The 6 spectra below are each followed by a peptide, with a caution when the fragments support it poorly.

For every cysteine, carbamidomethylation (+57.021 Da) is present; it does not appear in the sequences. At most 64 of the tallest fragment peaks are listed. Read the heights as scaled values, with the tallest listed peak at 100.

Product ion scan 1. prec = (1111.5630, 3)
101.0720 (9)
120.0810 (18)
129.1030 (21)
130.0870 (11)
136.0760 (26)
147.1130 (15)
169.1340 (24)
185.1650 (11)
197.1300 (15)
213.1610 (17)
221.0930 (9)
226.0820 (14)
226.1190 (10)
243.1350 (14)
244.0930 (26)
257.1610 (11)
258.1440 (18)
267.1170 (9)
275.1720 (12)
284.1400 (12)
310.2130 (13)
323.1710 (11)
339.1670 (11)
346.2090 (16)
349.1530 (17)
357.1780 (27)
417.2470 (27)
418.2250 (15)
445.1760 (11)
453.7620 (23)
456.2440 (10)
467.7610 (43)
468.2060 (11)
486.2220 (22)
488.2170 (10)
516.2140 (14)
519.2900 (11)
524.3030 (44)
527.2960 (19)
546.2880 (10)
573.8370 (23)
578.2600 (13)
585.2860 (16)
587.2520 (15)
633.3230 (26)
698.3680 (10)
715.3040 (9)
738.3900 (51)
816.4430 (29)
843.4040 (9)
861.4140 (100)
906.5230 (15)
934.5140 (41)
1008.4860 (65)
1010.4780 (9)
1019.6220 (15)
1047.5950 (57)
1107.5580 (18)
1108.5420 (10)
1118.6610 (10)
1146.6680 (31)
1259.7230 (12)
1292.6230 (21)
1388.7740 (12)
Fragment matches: y1 +K 147.1130, y2 +Q 275.1720, y3 +A 346.2090, y4 +A 417.2470, y5 +E 546.2880, y6 +S 633.3230, y8 +PM 861.4140, y9 +F 1008.4860, y10 +V 1107.5580, y12 +GQ 1292.6230, b5 527.2960, b7 +PN 738.3900, b8 2+ +P 418.2250, b9 +V 934.5140, b9 2+ 467.7610, b10 +I 1047.5950, b10 2+ 524.3030, b11 +V 1146.6680, b11 2+ 573.8370, b15 2+ 816.4430, y1-H2O 129.1030, y1-NH3 130.0870, y2-H2O 257.1610, y2-NH3 258.1440, y8-H2O 843.4040, a9 906.5230, int. PV-CO 169.1340, int. VI-CO 185.1650, int. PV 197.1300, int. VI 213.1610, int. YG 221.0930, int. EN-H2O 226.0820, int. LE 243.1350, int. EN 244.0930, int. PVI 310.2130, int. LEN-H2O 339.1670, int. YGQ 349.1530, int. LEN 357.1780, int. PMSE 445.1760, int. VLEN 456.2440, int. LENE 486.2220, int. NELM 488.2170, int. PMSEA 516.2140, int. PMSEAA 587.2520, immonium Q 101.0720, immonium F 120.0810, immonium Y 136.0760
ID: AAIRDPNPVIVLENELMYGQVFPMSEAAQK at M+2
Confidence in the match: 90%
Runners-up: AAIRDPNPVIVLEN(+0.98)ELMYGQVFPMSEAAQK at M+1 (prob. 5%)
PTMs: none
Cleavages seen: 17 of 29
Protein: Pyruvate dehydrogenase E1 component subunit beta (ace-3, Q1K937)
Order taken from the database: A1-D5, P6-N7, L12-E15, L16-Y18, G19-Q20, P23-M24

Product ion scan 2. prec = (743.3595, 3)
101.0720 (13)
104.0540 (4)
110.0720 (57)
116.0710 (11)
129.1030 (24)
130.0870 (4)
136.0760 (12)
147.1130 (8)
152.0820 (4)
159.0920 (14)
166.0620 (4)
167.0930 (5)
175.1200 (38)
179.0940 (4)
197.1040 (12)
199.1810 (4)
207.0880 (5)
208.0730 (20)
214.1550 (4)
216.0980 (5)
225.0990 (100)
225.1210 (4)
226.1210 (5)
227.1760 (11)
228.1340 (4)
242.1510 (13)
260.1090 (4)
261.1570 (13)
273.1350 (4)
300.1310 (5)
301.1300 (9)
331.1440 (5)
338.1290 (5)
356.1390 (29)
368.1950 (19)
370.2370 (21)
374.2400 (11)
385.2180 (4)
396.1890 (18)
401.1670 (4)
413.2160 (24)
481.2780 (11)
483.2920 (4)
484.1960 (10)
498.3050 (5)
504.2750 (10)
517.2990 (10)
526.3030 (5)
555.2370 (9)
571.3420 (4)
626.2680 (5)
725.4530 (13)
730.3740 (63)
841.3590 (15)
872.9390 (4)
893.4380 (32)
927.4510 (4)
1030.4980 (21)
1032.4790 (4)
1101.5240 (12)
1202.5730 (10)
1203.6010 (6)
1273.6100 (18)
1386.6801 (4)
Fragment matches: y1 +R 175.1200, y4 +TLD 504.2750, y6 +PE 730.3740, y7 +Y 893.4380, y8 +H 1030.4980, y9 +A 1101.5240, y10 +T 1202.5730, y11 +A 1273.6100, y12 +L 1386.6801, b2 +SH 225.0990, b3 +M 356.1390, b4 +Q 484.1960, b5 +A 555.2370, b6 +A 626.2680, b8 +SQ 841.3590, y3-H2O 385.2180, y17-H2O 2+ 927.4510, b2-H2O 207.0880, b3-H2O 338.1290, a2 197.1040, int. QL-CO 214.1550, int. SQ 216.0980, int. QL 242.1510, int. HY-CO 273.1350, int. HY 301.1300, int. MQA 331.1440, immonium Q 101.0720, immonium M 104.0540, immonium H 110.0720, immonium Y 136.0760
ID: SHMQAASQLATAHYPETLDR at M+1
Confidence in the match: 99%
Runners-up: none
PTMs: none
Cleavages seen: 14 of 19
Protein: Phosphatidylinositol transporter (NCU07320, Q7SA42)
Order taken from the database: S1-H2, S7-Q8, P15-E16, T17-D19

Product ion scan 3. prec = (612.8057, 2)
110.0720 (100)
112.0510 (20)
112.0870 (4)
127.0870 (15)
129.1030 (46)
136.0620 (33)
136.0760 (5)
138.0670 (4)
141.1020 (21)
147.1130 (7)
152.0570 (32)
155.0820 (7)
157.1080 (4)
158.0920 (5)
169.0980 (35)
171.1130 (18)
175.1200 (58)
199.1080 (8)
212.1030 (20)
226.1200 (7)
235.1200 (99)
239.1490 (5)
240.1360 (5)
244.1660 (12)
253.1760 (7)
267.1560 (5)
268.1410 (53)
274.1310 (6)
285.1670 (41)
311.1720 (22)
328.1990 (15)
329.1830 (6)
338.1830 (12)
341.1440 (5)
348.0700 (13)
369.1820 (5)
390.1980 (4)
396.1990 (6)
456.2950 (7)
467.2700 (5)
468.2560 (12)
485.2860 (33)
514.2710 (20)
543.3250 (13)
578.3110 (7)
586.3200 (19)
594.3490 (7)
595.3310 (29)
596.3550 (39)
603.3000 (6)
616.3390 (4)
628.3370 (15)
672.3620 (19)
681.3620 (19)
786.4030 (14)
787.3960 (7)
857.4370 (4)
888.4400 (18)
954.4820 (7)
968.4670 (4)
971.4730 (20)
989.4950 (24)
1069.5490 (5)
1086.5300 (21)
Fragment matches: y1 +R 175.1200, y4 +PAL 456.2950, y5 +S 543.3250, y6 +E 672.3620, y7 +D 787.3960, y8 +T 888.4400, y9 +T 989.4950, y10 +P 1086.5300, b2 +HP 235.1200, b6 2+ 341.1440, y1-H2O 157.1080, y1-NH3 158.0920, y9-H2O 971.4730, prec-H2O 2+ 603.3000, immonium H 110.0720, immonium R-NH3 112.0870
ID: HPTTDESPALR at M+1
Confidence in the match: 99%
Runners-up: none
PTMs: none
Cleavages seen: 8 of 10
Protein: Signal recognition particle sec65 subunit (NCU03485, Q1K4M2)
Order taken from the database: P8-L10

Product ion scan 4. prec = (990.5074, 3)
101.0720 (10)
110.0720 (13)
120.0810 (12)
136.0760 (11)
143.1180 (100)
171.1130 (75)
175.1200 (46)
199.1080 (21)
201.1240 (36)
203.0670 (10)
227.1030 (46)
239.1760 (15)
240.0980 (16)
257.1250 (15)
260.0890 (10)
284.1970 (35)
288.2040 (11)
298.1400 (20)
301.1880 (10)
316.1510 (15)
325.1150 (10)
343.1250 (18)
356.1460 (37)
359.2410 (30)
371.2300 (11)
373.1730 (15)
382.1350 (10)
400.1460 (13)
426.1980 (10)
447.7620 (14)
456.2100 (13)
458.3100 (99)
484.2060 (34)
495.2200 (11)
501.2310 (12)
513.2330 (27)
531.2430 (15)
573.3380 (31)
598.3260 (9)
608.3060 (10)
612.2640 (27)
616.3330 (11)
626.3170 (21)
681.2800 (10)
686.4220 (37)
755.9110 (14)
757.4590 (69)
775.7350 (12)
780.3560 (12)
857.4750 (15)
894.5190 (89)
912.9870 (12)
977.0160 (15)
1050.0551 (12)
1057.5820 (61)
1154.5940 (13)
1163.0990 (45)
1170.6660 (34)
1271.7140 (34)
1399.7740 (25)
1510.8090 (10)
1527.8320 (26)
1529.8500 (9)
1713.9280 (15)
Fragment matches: y1 +R 175.1200, y2 +L 288.2040, y3 +A 359.2410, y4 +V 458.3100, y5 +D 573.3380, y6 +L 686.4220, y7 +A 757.4590, y8 +H 894.5190, y8 2+ 447.7620, y9 +Y 1057.5820, y10 +L 1170.6660, y11 +T 1271.7140, y12 +Q 1399.7740, y13 +Q 1527.8320, y15 +SV 1713.9280, y15 2+ 857.4750, y18 2+ +EQQ 1050.0551, y20 2+ +PE 1163.0990, b2 +GI 171.1130, b3 +L 284.1970, b4 +S 371.2300, y13-NH3 1510.8090, y13-NH3 2+ 755.9110, y16-NH3 2+ 912.9870, y17-NH3 2+ 977.0160, y20-NH3 2+ 1154.5940, b7-H2O 626.3170, a2 143.1180, int. TP 199.1080, int. LS 201.1240, int. SD 203.0670, int. PE 227.1030, int. QQ 257.1250, int. SDG 260.0890, int. LSD-H2O 298.1400, int. LSD 316.1510, int. PEE 356.1460, int. LSDG 373.1730, int. PEEQ 484.2060, int. PEEQQ 612.2640, immonium Q 101.0720, immonium H 110.0720, immonium Y 136.0760
ID: GILSDGTPEEQQSVQQTLYHALDVALR at M+1
Confidence in the match: 99%
Runners-up: none
PTMs: none
Cleavages seen: 19 of 26
Protein: Valine--tRNA ligase, mitochondrial (cyt-20, P28350)
Order taken from the database: G1-I2, D5-T7, P8-E9, E10-Q12, S13-V14

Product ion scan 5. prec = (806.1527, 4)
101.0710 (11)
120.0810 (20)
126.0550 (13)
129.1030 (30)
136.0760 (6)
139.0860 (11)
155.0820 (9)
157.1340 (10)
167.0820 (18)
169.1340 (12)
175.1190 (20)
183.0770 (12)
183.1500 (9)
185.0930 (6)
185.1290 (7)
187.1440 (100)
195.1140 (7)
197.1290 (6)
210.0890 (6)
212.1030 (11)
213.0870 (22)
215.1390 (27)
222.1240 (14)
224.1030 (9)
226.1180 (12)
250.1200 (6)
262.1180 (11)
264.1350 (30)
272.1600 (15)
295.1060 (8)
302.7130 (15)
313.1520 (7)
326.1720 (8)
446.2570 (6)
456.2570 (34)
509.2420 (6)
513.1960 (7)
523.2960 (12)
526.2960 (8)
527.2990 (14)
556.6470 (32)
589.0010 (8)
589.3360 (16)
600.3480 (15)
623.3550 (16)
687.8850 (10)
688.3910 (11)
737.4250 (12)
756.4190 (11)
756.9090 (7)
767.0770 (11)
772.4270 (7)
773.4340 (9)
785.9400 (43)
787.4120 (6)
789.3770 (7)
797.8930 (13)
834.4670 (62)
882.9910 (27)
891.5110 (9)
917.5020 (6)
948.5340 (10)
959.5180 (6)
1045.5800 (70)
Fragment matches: y1 +R 175.1190, y4 +PPS 456.2570, y5 +A 527.2990, y7 +PI 737.4250, y9 +PG 891.5110, y9 2+ 446.2570, y10 +G 948.5340, y11 +P 1045.5800, y11 2+ 523.2960, y14 2+ +SNK 687.8850, y16 2+ +PV 785.9400, y17 2+ +P 834.4670, y17 3+ 556.6470, y18 2+ +P 882.9910, y18 3+ 589.0010, b2 +TL 215.1390, b3 +G 272.1600, y6-NH3 623.3550, y19-H3PO4 2+ 917.5020, b2-H2O 197.1290, a2 187.1440, int. PG 155.0820, int. IA-CO 157.1340, int. PS-H2O 167.0820, int. PS 185.0930, int. IA 185.1290, int. PP 195.1140, int. NP 212.1030, int. PD 213.0870, int. FN 262.1180, int. PDL 326.1720, int. PVSNK 526.2960, immonium F 120.0810, y18 3+ M+1 589.3360, y14 2+ M+1 688.3910
ID: TLGNGTFNPDLGTS(+79.97)PPPVSNKPGPGPIAPPSR at M+2
Confidence in the match: 75%
Runners-up: TLGN(+0.98)GTFNPDLGTS(+79.97)PPPVSNKPGPGPIAPPSR at M+1 (prob. 5%)

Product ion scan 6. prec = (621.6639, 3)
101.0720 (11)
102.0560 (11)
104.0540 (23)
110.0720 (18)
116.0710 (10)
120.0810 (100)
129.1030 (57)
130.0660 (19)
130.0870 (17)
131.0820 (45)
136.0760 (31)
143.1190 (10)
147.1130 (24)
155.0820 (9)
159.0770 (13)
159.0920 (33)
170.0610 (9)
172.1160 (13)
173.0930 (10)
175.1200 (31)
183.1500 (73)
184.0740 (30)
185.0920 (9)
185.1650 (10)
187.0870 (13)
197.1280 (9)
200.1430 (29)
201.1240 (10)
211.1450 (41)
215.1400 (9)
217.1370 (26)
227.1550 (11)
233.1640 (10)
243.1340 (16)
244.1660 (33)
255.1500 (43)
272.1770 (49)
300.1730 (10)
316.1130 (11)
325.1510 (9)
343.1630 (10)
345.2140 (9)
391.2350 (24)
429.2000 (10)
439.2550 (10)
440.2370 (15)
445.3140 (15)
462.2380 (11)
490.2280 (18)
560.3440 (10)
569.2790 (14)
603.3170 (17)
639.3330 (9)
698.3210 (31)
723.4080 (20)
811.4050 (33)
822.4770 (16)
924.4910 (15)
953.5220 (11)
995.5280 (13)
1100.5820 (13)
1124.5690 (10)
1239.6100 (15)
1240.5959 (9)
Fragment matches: y1 +K 147.1130, y4 +GLK 445.3140, y5 +D 560.3440, y6 +Y 723.4080, y7 +V 822.4770, y8 +M 953.5220, y9 +F 1100.5820, b2 +SA 159.0770, b4 +PS 343.1630, y1-H2O 129.1030, y1-NH3 130.0870, b4-H2O 325.1510, a2 131.0820, int. PSSAFI 603.3170, immonium M 104.0540, immonium F 120.0810, immonium Y 136.0760
ID: SAPSSAFIFMVYDGLKK at M+2
Confidence in the match: 99%
Runners-up: none
PTMs: none
Cleavages seen: 9 of 16
Protein: Amino-acid transporter arg-13 (arg-13, Q01356)
Order taken from the database: S1-A2, P3-S4, S5-I8, G14-K16

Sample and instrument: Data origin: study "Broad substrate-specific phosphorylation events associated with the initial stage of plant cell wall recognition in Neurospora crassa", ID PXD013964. Biological source: Neurospora crassa. Protease used: trypsin. Measurements were performed with Q Exactive as the instrument.